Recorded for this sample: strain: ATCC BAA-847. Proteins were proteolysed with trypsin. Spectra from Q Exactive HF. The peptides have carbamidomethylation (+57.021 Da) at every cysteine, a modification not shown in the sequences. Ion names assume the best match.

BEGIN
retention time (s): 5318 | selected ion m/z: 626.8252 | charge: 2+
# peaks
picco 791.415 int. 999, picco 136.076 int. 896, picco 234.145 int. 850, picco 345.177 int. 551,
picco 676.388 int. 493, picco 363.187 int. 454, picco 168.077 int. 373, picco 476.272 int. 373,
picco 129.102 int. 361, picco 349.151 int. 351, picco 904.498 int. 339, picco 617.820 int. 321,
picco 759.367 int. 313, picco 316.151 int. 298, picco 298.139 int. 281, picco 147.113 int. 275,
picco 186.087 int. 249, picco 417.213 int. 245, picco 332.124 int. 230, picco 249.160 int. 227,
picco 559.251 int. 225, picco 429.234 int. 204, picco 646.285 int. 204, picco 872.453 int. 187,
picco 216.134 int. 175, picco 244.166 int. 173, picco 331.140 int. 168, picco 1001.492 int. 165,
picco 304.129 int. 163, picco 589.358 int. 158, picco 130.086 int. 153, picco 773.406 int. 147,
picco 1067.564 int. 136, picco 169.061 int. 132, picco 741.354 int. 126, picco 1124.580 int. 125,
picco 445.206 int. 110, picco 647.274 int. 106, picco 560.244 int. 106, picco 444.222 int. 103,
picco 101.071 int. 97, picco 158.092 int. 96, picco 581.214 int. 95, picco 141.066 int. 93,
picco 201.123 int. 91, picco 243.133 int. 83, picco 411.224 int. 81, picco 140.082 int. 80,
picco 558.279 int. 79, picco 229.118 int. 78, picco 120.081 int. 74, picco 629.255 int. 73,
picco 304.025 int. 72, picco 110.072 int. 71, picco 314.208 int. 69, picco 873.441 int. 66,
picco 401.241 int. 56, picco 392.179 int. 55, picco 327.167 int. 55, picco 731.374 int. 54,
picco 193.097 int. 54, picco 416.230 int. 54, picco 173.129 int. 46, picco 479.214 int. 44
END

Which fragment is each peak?
147.113 y1+ +K
234.145 y2+ +S
363.187 y3+ +E
476.272 y4+ +I
589.358 y5+ +L
676.388 y6+ +S
791.415 y7+ +D
904.498 y8+ +I
1067.564 y9+ +Y
1124.580 y10+ +G
186.087 b2+ +QG
349.151 b3+ +Y
129.102 y1-H2O+
130.086 y1-NH3+
216.134 y2-H2O+
345.177 y3-H2O+
773.406 y7-H2O+
168.077 b2-H2O+
169.061 b2-NH3+
331.140 b3-H2O+
332.124 b3-NH3+
444.222 b4-H2O+
445.206 b4-NH3+
559.251 b5-H2O+
646.285 b6-H2O+
759.367 b7-H2O+
872.453 b8-H2O+
873.441 b8-NH3+
1001.492 b9-H2O+
101.071 a1+
158.092 a2+
617.820 precursor-H2O++
173.129 internal SL-CO
201.123 internal SL
229.118 internal ID
243.133 internal IE
298.139 internal IDS-H2O
314.208 internal SLI
316.151 internal IDS
392.179 internal YID
429.234 internal IDSL
479.214 internal YIDS
136.076 imm. Y

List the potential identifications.
QGYIDSLIESK
Reliability: 99%
Next best: -